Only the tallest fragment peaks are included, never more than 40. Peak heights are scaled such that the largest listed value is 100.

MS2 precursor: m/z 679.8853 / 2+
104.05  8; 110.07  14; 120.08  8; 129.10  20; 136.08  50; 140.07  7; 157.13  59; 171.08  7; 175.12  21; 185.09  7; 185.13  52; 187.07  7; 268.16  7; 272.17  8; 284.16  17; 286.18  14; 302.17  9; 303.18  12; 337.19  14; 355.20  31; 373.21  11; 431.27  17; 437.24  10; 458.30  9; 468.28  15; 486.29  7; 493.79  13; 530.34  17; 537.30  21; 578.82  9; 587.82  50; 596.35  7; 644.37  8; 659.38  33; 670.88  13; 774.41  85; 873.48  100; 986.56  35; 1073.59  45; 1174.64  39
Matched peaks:
* 175.12 = y1
* 303.18 = y2
* 431.27 = y3
* 530.34 = y4
* 659.38 = y5
* 774.41 = y6
* 873.48 = y7
* 437.24 = y7++
* 986.56 = y8
* 493.79 = y8++
* 1073.59 = y9
* 537.30 = y9++
* 1174.64 = y10
* 587.82 = y10++
* 644.37 = y11++
* 185.13 = b2
* 286.18 = b3
* 373.21 = b4
* 486.29 = b5
* 578.82 = y10-H2O++
* 268.16 = b3-H2O
* 355.20 = b4-H2O
* 468.28 = b5-H2O
* 157.13 = a2
* 458.30 = a5
* 670.88 = parent-H2O++
* 284.16 = int. LTS-H2O
* 302.17 = int. LTS
Shortlist:
#1 ALTSLVDEVKQR, firm
Theoretical neutral mass: 1357.7565 Da | Error: -0.4 ppm | From protein: Testis-specific serine kinase substrate (TSKS, Q9UJT2) | Residues: 471-482 | Taxon: Homo sapiens | Observed mass: 1357.756 Da | Residues whose order the peaks leave open: none

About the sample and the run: The analysed material came from Homo sapiens. The sample: material: ejaculated spermatozoa. Proteins were proteolysed with trypsin. MS/MS fragmentation: HCD.